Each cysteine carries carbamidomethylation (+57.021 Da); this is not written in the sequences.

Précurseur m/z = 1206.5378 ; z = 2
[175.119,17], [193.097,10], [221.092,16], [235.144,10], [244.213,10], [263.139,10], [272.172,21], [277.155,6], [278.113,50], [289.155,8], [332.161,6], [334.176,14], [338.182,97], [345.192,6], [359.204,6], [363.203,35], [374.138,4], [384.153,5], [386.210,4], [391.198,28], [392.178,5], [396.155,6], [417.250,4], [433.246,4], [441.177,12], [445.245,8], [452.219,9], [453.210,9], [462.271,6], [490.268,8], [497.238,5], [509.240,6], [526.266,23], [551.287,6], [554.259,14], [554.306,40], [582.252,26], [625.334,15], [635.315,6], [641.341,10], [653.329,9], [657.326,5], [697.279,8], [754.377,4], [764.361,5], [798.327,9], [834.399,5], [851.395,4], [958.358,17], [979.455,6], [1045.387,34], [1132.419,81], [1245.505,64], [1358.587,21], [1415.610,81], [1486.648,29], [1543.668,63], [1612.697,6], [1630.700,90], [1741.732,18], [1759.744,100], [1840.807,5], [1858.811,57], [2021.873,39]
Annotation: y1 (175.119), y2 (338.182), y3 (453.210), y4 (582.252), y5 (697.279), y6 (798.327), y7 (958.358), y8 (1045.387), y9 (1132.419), y10 (1245.505), y11 (1358.587), y12 (1415.610), y13 (1486.648), y14 (1543.668), y15 (1630.700), y16 (1759.744), y17 (1858.811), y18 (2021.873), b2 (221.092), b3 (278.113), b4 (391.198), b5 (554.259), b6 (653.329), y15-H2O (1612.697), y16-H2O (1741.732), y17-H2O (1840.807), b6-H2O (635.315), b7-H2O (764.361), b8-H2O (851.395), b10-H2O (979.455), a2 (193.097), a4 (363.203), a5 (526.266), a6 (625.334), int. YV-CO (235.144), int. YV (263.139), int. IY (277.155), int. YGI (334.176), int. GIYV (433.246), int. YGIY (497.238)
Assignment: GYGIYVESGAGLLSSCTDEDYR
Probability correct: 0.99
Lower-ranked matches: n/a
Modified residues: only the fixed ones; Chemical formula: C103H154N26O39S; Calculated monoisotopic mass: 2411.0587 Da; Backbone bonds with an ion: 20 of 21; Residues whose order the peaks leave open: G1-Y2

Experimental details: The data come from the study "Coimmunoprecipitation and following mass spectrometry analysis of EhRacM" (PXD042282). Taxon: Entamoeba histolytica HM-1:IMSS. Sample conditions: strain: HM-1:IMSS; material: trophozoites; genotype: empty vector (pEhEx-HA mock); treatment: DSP crosslinking; medium: BIS medium; extract: anti-HA co-immunoprecipitation eluate. Digestion was done with trypsin. Tandem mass spectra were obtained on Orbitrap Fusion Lumos.